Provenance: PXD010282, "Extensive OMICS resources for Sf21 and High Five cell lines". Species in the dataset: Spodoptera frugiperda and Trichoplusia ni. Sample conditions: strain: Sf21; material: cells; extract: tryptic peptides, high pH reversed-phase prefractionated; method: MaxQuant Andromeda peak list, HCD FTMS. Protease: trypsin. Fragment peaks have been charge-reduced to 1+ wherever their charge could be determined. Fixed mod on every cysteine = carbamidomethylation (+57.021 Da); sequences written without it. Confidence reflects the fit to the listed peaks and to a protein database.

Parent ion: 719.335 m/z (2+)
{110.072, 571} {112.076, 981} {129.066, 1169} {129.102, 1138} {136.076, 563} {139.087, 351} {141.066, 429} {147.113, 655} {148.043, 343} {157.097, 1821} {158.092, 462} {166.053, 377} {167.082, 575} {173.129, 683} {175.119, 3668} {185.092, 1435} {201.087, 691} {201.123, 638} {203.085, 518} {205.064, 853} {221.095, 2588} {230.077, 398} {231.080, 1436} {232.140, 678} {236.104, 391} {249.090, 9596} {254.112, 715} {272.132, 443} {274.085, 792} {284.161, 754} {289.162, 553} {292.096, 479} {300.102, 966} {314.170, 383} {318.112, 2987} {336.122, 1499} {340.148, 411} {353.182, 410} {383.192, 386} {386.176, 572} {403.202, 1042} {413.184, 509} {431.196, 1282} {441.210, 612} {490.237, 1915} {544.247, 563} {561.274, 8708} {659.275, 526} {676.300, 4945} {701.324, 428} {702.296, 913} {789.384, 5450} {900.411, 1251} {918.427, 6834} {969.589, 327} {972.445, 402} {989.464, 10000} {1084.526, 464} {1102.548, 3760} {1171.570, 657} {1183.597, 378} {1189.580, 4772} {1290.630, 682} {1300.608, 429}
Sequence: M(ox)TSLAELDASNNR, 99%
Formula: C56H96N18O24S; Monoisotopic mass: 1436.6566 Da; Measured neutral mass: 1436.655 Da; Residues whose order the peaks leave open: none
Matched peaks:
{110.072, 571}(?) {112.076, 981}(?) {129.066, 1169}(?) {129.102, 1138}(?) {136.076, 563}(?) {139.087, 351}(?) {141.066, 429}(?) {147.113, 655}(?) {148.043, 343}(?) {157.097, 1821}(?) {158.092, 462}(y1-NH3) {166.053, 377}(?) {167.082, 575}(?) {173.129, 683}(int(SL-CO)) {175.119, 3668}(y1) {185.092, 1435}(b2-CH4SO) {201.087, 691}(int(AE)) {201.123, 638}(int(SL)) {203.085, 518}(?) {205.064, 853}(?) {221.095, 2588}(a2) {230.077, 398}(?) {231.080, 1436}(b2-H2O) {232.140, 678}(?) {236.104, 391}(?) {249.090, 9596}(b2) {254.112, 715}(?) {272.132, 443}(y2-NH3) {274.085, 792}(?) {284.161, 754}(?) {289.162, 553}(y2) {292.096, 479}(?) {300.102, 966}(?) {314.170, 383}(int(LAE)) {318.112, 2987}(b3-H2O) {336.122, 1499}(b3) {340.148, 411}(?) {353.182, 410}(?) {383.192, 386}(?) {386.176, 572}(y3-NH3) {403.202, 1042}(y3) {413.184, 509}(?) {431.196, 1282}(b4-H2O) {441.210, 612}(?) {490.237, 1915}(y4) {544.247, 563}(y5-NH3) {561.274, 8708}(y5) {659.275, 526}(y6-NH3) {676.300, 4945}(y6) {701.324, 428}(?) {702.296, 913}(?) {789.384, 5450}(y7) {900.411, 1251}(y8-H2O) {918.427, 6834}(y8) {969.589, 327}(?) {972.445, 402}(y9-NH3) {989.464, 10000}(y9) {1084.526, 464}(?) {1102.548, 3760}(y10) {1171.570, 657}(y11-H2O) {1183.597, 378}(?) {1189.580, 4772}(y11) {1290.630, 682}(y12) {1300.608, 429}(?)